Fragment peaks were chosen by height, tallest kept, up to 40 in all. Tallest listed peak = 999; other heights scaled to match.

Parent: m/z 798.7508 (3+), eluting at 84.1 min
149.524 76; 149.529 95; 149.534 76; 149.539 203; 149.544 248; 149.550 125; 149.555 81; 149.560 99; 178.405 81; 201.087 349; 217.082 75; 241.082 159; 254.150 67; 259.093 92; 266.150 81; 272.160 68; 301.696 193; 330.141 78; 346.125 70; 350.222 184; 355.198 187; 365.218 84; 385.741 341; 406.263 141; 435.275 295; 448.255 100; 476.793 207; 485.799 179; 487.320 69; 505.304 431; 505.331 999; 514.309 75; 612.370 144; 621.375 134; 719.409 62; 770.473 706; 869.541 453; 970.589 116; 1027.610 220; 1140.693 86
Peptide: [TMTpro]-TVPPAVTGITFLSGGQSEEEA
Assignment confidence: fairly confident
Modified residues: a TMTpro tag on the N-terminus
Calculated mass: 2393.2287 Da
Share of listed intensity explained: 52%
Bond coverage: 7 of 20
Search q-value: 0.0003
Protein: Fructose-bisphosphate aldolase A (ALDOA, P04075)
Protein's organism: Homo sapiens
Specificity: one end was not made by the enzyme
Order not shown by the fragments: P3-A5, T10-A21
Fragment matches: [(201.087, "y2-18"), (217.082, "int. SE"), (241.082, "int. EE-18"), (254.150, "int. AVT-18"), (259.093, "int. EE"), (266.150, "int. PPA"), (272.160, "int. AVT"), (330.141, "int. SGGQ"), (346.125, "int. SEE"), (365.218, "int. VPPA"), (406.263, "b1"), (487.320, "b2-18"), (505.331, "b2"), (770.473, "b5"), (869.541, "b6"), (970.589, "b7"), (1027.610, "b8"), (1140.693, "b9")]

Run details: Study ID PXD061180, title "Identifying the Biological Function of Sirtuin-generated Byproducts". The sample is from Homo sapiens. Sample conditions: strain: HCT116; material: cell lysate; extract: soluble fraction after 48-58 °C heat gradient; multiplexed treatments: water control, O-acetyl-ADP-ribose, ADP-ribose, nicotinamide, NAD, AMP (1 mM each). Cleaved with trypsin. Instrument: Orbitrap Fusion Lumos (fragmentation by HCD).